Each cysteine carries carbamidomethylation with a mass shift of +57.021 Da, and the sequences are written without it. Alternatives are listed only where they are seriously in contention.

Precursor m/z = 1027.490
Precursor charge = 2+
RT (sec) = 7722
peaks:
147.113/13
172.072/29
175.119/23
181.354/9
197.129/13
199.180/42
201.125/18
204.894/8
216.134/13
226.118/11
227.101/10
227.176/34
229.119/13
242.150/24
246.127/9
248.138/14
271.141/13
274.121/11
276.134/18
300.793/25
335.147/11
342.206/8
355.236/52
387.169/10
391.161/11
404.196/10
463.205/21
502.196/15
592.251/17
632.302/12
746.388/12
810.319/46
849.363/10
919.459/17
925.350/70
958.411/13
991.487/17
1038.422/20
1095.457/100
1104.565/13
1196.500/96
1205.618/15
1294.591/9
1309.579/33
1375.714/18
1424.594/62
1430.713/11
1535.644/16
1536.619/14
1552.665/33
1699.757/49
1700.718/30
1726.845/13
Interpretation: LLQFQDLTGIDSMEQCR (0.99)
Modified residues: only the fixed ones; Formula: C86H140N24O30S2; Monoisotopic mass: 2052.9609 Da; Share of listed intensity explained: 67%; Bonds covered: 14 of 16; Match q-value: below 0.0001; Precursor neutral mass: 2052.965 Da; Order not fixed by the main ion series: S12-M13
Peak identities: 175.119 is y1, 199.180 is a2, 201.125 is int. DL-CO, 227.176 is b2, 229.119 is int. DL, 242.150 is int. LQ, 248.138 is int. QF-CO, 276.134 is int. QF, 335.147 is y2, 355.236 is b3, 391.161 is int. FQD, 463.205 is y3, 592.251 is y4, 810.319 is y6, 925.350 is y7, 1038.422 is y8, 1095.457 is y9, 1196.500 is y10, 1309.579 is y11, 1424.594 is y12, 1535.644 is y13-NH3, 1552.665 is y13, 1699.757 is y14

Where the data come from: Source organism: Rattus norvegicus. Experimental condition: strain: Sprague-Dawley; material: liver; treatment: none (standard diet alone); dose: 0 mg/kg body weight; medium: standard diet; time: 12 weeks. Digested with trypsin. Note that the data were acquired on Q Exactive with HCD fragmentation.